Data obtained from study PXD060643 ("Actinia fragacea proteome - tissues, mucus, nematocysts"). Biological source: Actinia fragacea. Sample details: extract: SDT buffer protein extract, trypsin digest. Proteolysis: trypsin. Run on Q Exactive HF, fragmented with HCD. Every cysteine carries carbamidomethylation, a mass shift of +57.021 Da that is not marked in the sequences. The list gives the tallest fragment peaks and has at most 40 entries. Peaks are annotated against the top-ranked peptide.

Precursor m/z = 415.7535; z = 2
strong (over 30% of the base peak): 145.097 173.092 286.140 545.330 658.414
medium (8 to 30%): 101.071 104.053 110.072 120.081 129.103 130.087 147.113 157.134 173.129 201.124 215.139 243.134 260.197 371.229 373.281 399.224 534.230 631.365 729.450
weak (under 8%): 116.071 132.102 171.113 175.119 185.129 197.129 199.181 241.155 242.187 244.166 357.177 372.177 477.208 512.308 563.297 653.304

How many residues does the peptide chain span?
Residue count: 8.

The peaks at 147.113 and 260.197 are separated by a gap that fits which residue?
Difference 113.084, in line with leucine or isoleucine (L/I) (residue mass 113.084).

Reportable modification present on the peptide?
The answer is no.

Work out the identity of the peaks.
145.097 a2, 658.414 y6, 173.092 b2, 545.330 y5, 286.140 internal-IGD, 260.197 y2, 147.113 y1, 129.103 y1-H2O, 399.224 internal-IGDI, 729.450 y7, 130.087 y1-NH3, 157.134 internal-AI-CO, 373.281 y3, 242.187 y2-H2O, 357.177 internal-AIGD, 171.113 internal-IG, 185.129 internal-AI

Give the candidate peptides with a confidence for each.
TAIGDILK
Probability correct: 0.99

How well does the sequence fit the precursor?
The computed m/z is 415.7527; the error is therefore +1.8 ppm.

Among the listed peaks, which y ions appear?
y1, y2, y3, y5, y6 and y7.